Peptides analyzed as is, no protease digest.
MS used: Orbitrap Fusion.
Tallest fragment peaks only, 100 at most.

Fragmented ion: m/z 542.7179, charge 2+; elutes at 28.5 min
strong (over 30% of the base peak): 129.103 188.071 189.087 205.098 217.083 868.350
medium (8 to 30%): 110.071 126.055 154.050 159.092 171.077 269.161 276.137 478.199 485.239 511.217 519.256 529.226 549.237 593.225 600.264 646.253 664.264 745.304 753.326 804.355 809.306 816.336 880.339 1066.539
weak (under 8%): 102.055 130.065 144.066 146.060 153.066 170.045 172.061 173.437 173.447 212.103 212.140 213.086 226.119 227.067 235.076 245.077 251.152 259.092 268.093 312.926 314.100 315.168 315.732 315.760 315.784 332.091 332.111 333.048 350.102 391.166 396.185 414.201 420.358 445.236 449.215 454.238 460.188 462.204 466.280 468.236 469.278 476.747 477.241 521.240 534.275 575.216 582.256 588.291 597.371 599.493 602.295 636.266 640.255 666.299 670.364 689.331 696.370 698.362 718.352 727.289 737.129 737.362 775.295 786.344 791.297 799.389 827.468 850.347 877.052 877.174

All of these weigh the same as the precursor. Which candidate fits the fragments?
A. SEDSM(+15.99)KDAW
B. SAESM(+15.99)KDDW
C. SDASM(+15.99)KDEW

Best fit: A

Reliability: almost certain
Identified fragments:
m/z 102.06: Imm-E
m/z 159.09: Imm-W
m/z 189.09: a2
m/z 205.10: y1
m/z 217.08: b2
m/z 276.14: y2
m/z 314.10: b3-H2O
m/z 315.17: internal KDA
m/z 332.09: internal DSM(+15.99)-H2O
m/z 332.11: b3
m/z 350.10: internal DSM(+15.99)
m/z 391.17: y3
m/z 462.20: internal M(+15.99)KDA
m/z 478.20: internal DSM(+15.99)K
m/z 519.26: y4
m/z 602.30: y5-CH4SO
m/z 666.30: y5
m/z 689.33: y6-CH4SO
m/z 745.30: b7-CH4SO
m/z 753.33: y6
m/z 791.30: b7-H2O
m/z 804.36: y7-CH4SO
m/z 809.31: b7
m/z 816.34: b8-CH4SO
m/z 850.35: y7-H2O
m/z 868.35: y7
m/z 880.34: b8